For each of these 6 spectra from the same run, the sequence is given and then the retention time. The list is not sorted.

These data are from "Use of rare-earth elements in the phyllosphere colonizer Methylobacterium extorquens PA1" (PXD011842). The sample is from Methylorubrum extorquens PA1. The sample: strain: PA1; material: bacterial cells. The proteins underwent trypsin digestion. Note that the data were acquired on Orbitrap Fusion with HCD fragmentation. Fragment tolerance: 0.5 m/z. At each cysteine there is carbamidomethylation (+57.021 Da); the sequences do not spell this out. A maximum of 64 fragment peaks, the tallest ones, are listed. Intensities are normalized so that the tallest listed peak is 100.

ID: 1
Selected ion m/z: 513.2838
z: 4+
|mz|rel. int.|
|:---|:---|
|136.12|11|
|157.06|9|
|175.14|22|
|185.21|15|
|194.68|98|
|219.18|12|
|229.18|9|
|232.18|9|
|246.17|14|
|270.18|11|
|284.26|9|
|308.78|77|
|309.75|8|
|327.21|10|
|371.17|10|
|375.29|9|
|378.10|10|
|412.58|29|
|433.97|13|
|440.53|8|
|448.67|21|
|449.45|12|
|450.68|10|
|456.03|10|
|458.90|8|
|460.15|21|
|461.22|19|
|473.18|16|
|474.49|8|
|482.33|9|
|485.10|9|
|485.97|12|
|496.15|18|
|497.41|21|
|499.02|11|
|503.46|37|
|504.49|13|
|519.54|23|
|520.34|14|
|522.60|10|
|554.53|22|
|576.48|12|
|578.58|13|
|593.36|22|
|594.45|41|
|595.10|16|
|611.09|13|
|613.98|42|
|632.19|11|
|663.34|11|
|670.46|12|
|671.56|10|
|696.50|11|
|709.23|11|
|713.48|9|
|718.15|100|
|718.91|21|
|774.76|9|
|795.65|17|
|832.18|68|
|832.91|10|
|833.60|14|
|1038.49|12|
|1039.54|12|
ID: LRPEATRPGEIVDLDGRR
P(correct): 99%
Peak identities:
b13++ 718.15
y3++ 194.68
y5++ 308.78
b15++ 832.18
y11++ 613.98
y16+++ 594.45
y4 503.46
y1 175.14
b10++ 554.53
b4 496.15
b11++ 611.09
y4 isotope 504.49
b2 270.18
b14++ 774.76
b5++ 284.26
RT (min): 35.1

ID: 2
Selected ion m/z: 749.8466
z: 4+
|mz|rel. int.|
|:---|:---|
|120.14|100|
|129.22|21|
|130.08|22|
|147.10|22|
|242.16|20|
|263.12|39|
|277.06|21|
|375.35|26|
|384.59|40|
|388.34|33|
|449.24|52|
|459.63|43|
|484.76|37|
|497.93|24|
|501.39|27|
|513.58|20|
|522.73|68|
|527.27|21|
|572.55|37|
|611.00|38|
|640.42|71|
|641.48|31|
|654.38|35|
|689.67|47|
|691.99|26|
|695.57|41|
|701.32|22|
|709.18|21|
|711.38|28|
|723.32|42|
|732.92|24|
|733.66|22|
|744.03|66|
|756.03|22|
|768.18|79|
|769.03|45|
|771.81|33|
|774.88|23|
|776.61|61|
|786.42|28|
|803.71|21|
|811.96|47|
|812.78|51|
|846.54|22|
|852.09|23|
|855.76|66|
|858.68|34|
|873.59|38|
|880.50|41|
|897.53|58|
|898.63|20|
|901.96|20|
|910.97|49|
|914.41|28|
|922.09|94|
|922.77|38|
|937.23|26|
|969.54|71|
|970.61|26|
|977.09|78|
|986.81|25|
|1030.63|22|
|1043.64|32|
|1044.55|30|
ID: QRELLQEFDQSASDENHPESAGFFSK
P(correct): 98%
Peak identities:
Imm-F 120.14
b24+++ 922.09
y18++ 977.09
y9 969.54
b5 640.42
b8++ 522.73
y20+++ 744.03
y16++ 855.76
y14++ 776.61
b7 897.53
b7++ 449.24
y15++ 811.96
b12++ 723.32
y11++ 611.00
b5 isotope 641.48
y21+++ 786.42
y9 isotope 970.61
b16-H2O++ 937.23
y13++ 732.92
y1 147.10
y1-NH3 130.08
y16-H2O++ 846.54
y1-H2O 129.22
b18+++ 709.18
b4 527.27
b7 isotope 898.63
RT (min): 62.5

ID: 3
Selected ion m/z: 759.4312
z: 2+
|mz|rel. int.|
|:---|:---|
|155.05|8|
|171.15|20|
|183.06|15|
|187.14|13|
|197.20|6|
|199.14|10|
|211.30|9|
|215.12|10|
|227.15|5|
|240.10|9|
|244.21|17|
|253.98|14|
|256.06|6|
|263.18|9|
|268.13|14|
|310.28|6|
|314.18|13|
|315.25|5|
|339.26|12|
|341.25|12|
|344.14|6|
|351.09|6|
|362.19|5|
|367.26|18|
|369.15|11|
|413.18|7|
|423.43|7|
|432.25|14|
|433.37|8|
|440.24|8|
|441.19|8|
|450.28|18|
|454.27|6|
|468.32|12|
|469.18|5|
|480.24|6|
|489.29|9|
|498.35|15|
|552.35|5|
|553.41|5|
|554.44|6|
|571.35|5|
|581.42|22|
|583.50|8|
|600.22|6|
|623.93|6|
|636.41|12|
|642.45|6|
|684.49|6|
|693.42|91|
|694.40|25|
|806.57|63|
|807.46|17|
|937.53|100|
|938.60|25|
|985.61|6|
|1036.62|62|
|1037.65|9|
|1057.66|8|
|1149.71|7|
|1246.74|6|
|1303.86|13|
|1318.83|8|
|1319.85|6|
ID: ITGPIVMIGFGSIGR
P(correct): 99%
Peak identities:
y9 937.53
y7 693.42
y8 806.57
y10 1036.62
y9 isotope 938.60
b6 581.42
y8 isotope 807.46
a3 244.21
y4 432.25
a2 187.14
y13 1303.86
y6 636.41
a4 341.25
b4 369.15
b2 or y2-NH3 215.12
y5 489.29
y10 isotope 1037.65
y11 1149.71
y12++ 623.93
b2-H2O 197.20
y12 1246.74
a7 684.49
a5 454.27
a6 553.41
RT (min): 90.1

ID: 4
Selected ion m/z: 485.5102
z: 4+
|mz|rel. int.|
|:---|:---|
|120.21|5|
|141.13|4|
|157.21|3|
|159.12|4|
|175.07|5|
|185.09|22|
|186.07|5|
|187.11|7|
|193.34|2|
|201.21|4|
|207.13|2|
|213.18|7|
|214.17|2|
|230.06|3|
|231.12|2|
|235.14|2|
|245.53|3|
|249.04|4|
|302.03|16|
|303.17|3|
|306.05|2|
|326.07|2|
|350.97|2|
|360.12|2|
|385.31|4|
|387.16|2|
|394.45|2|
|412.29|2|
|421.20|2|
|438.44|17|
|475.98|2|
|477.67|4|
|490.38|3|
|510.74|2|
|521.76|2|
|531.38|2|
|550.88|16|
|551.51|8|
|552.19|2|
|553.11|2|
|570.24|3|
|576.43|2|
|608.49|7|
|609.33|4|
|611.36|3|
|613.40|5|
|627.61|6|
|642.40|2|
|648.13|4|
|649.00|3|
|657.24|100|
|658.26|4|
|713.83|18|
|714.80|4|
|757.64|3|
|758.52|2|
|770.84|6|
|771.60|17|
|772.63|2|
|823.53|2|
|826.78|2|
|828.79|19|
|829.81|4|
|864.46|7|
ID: VLADDLPDFLGRHPAFR
P(correct): 99%
Peak identities:
y11++ or b12++ 657.24
a2 185.09
y14++ 828.79
y12++ 713.83
y11+++ 438.44
b2 213.18
Imm-F 120.21
y4 490.38
RT (min): 71.1

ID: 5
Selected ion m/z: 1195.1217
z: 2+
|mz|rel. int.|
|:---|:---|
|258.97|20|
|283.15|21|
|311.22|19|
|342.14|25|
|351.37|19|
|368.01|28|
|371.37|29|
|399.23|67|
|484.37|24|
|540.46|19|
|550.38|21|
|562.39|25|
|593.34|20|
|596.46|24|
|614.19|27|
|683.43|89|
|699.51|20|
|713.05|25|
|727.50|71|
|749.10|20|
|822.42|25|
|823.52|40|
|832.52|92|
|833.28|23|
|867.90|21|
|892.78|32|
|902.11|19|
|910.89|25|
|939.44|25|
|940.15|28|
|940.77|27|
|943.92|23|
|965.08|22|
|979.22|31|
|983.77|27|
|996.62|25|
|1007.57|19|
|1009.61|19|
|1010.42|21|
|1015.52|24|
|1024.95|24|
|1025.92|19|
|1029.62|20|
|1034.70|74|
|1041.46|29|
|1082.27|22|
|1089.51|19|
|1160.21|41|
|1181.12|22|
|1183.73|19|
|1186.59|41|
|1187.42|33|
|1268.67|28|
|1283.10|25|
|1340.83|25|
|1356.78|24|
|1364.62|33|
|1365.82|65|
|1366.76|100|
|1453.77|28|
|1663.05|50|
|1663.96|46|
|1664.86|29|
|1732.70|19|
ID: ILDGIGSAPLSPPHPDFIQAMGR
P(correct): 99%
Peak identities:
y12++ 683.43
y9 1034.70
b8 727.50
b4 399.23
y12 1365.82
y15 1663.05
y15 isotope 1663.96
precursor-H2O++ 1186.59
a4 371.37
y11 1268.67
y5 562.39
y7 822.42
b3 342.14
y20++ or b11 1024.95
a5 484.37
y21++ 1082.27
y16++ 867.90
a8 699.51
RT (min): 83.0

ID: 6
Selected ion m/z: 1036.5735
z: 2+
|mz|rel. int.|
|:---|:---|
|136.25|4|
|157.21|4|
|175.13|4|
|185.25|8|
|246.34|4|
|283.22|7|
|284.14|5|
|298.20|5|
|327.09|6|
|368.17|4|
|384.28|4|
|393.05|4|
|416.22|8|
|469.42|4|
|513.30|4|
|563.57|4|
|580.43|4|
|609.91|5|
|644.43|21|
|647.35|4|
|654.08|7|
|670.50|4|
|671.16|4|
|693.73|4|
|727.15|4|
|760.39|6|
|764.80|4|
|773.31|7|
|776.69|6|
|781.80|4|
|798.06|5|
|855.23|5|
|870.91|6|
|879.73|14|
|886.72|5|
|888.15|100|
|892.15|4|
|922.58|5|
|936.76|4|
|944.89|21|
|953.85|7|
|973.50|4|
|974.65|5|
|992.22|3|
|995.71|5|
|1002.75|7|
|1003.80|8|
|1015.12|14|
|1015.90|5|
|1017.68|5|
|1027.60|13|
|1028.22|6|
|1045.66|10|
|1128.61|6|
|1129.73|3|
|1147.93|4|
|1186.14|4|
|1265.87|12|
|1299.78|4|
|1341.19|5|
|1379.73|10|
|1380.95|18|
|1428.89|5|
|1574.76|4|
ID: AIIPANINHLELEPMAIGR
P(correct): 99%
Peak identities:
y16++ 888.15
y6 644.43
y17++ or b9 944.89
precursor-H2O++ 1027.60
y11 1265.87
y12 1379.73
y4 416.22
b2 185.25
y7 773.31
y10 1128.61
b3 298.20
b13 1428.89
b6 580.43
y1 175.13
b12 1299.78
y10 isotope 1129.73
RT (min): 77.8